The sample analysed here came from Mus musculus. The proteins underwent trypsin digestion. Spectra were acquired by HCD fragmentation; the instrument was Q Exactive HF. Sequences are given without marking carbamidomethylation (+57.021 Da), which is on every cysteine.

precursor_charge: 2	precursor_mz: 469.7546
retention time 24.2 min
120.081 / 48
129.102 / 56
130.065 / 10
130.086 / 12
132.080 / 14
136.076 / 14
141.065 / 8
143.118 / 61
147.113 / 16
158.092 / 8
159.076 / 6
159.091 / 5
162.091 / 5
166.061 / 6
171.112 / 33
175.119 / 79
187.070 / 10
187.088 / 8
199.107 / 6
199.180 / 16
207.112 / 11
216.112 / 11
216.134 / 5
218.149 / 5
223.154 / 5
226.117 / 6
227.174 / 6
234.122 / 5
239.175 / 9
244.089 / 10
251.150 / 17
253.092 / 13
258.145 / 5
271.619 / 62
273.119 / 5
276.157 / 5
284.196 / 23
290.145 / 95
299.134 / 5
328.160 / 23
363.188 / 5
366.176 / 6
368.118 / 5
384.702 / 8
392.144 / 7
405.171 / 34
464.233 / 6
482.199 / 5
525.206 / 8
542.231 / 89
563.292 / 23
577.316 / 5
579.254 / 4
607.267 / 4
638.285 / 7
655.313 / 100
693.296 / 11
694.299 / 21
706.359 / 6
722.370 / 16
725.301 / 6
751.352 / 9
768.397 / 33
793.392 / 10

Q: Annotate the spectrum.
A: 175.119: y1 +R; 290.145: y2 +D; 405.171: y3 +D; 542.231: y4 +H; 271.619: y4++; 655.313: y5 +L; 328.160: y5++; 768.397: y6 +I; 384.702: y6++; 171.112: b2 +GL; 284.196: b3 +I; 158.092: y1-NH3; 273.119: y2-NH3; 525.206: y4-NH3; 638.285: y5-NH3; 143.118: a2; 199.180: int LI-CO; 223.154: int LH-CO; 227.174: int LI; 251.150: int LH; 253.092: int HD; 366.176: int LHD; 368.118: int HDD

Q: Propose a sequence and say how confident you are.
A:
1) GLILHDDR	firm

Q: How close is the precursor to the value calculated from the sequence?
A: We calculate m/z 469.7563, so the error is -3.7 ppm.

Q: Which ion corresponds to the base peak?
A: That peak, m/z 655.313, is y5: the last 5 residues (LHDDR), charge 1+.

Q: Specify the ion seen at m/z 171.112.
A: The peak at m/z 171.112 comes from b2, that is, the first 2 residues (GL), charge 1+.

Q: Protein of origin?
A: Isoform 2 of Beta/gamma crystallin domain-containing protein 3 (Crybg3, Q80W49-2), residues 54 to 61 (not unique: other genes encoding it, 2).